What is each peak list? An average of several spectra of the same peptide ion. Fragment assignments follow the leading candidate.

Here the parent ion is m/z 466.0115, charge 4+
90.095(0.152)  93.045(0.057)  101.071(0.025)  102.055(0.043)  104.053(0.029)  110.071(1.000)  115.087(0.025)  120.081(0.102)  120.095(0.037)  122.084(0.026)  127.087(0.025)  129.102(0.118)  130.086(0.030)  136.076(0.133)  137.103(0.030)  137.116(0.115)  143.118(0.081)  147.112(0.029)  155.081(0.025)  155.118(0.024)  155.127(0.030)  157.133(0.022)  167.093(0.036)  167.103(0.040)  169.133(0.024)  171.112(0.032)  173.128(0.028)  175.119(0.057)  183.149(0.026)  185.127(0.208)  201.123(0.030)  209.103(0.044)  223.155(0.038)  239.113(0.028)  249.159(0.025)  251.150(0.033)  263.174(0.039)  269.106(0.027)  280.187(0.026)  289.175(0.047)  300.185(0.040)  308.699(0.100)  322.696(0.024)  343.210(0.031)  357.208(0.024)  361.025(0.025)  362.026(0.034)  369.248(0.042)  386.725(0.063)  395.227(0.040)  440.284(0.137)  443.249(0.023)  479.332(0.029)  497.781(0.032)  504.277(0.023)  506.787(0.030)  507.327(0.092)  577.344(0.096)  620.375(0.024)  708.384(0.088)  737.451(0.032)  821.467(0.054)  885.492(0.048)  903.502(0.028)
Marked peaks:
185.127 y1 +R[+10.0083]
369.248 y3 +AL
440.284 y4 +A
577.344 y5 +H
289.175 y5++
708.384 y6 +M
821.467 y7 +L
507.327 b4
322.696 b5++ +H
903.502 b8 +SAT
263.174 b2-NH3
357.208 b6-H2O++
885.492 b8-H2O
443.249 b8-H2O++
479.332 a4
209.103 internal-HA
223.155 internal-HL-CO
239.113 internal-TH
251.150 internal-HL
269.106 internal-MH
104.053 M immonium
110.071 H immonium
Leading candidate: IR[+10.0083]LNHSATHLMHAALR[+10.0083], very high
Theoretical neutral mass: 1860.0168 Da
Bond coverage: 9 of 15
Protein: Alanine--tRNA ligase (alaS, P00957)
Protein positions: 560-575

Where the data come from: Source species: Escherichia coli. Fragmentation technique: HCD.